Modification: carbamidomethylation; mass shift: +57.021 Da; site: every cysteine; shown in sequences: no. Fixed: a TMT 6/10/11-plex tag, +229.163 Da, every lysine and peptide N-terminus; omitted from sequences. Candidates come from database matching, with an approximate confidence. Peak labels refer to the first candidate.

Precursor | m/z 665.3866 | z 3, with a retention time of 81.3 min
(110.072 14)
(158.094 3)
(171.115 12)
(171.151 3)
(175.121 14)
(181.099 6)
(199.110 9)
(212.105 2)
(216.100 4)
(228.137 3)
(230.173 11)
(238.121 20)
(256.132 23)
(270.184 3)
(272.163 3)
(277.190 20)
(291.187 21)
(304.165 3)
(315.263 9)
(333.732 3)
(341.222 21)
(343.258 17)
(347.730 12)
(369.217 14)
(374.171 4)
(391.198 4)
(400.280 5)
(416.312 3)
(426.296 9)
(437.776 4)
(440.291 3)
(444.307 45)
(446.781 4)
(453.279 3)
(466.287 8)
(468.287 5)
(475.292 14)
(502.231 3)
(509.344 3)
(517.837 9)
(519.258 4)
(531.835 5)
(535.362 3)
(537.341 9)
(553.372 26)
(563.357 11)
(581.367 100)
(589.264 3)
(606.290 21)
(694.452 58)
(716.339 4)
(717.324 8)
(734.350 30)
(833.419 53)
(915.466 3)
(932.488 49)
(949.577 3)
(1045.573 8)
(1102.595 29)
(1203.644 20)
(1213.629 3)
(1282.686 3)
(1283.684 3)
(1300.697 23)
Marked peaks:
y1: 175.121
y2: 304.165
y3: 391.198
y4: 519.258
y5: 606.290
y6: 734.350
y7: 833.419
y8: 932.488
y9: 1045.573
y10: 1102.595
y11: 1203.644
y12: 1300.697
b1: 343.258
b2: 444.307
b3: 581.367
b3^2: 291.187
b4: 694.452
b4^2: 347.730
b6^2: 446.781
b7: 949.577
b7^2: 475.292
b8^2: 531.835
y1-NH3: 158.094
y3-NH3: 374.171
y4-NH3: 502.231
y5-NH3: 589.264
y6-H2O: 716.339
y6-NH3: 717.324
y8-NH3: 915.466
y12-H2O: 1282.686
b2-H2O: 426.296
b3-H2O: 563.357
b6-H2O^2: 437.776
b7-H2O^2: 466.287
a1: 315.263
a2: 416.312
a3: 553.372
int(GI): 171.115
int(PT-H2O): 181.099
int(PT): 199.110
int(QS): 216.100
int(VQ): 228.137
int(PTG-H2O): 238.121
int(PTG): 256.132
int(GIV): 270.184
int(TGI): 272.163
int(LPTG): 369.217
int(IVVQ): 440.291
int(PTGIV): 468.287
immonium H: 110.072
cleaved tag: 230.173
y12-H2O+i: 1283.684
Sequence: ITHLPTGIVVQSQSER - 99%
Mods: only the fixed ones
From protein: Peptide chain release factor 2 (prfB, B8FYY9)
Taxon: Desulfitobacterium hafniense
Measured neutral mass: 1993.138 Da

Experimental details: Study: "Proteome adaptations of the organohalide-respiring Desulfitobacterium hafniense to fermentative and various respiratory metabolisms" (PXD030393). This one is from Desulfitobacterium hafniense DCB-2. Sample details: strain: DCB-2; material: cells; extract: OFF-Gel peptide fraction; fraction: 09. For digestion, trypsin was used. Acquisition: HCD on Orbitrap Fusion Lumos.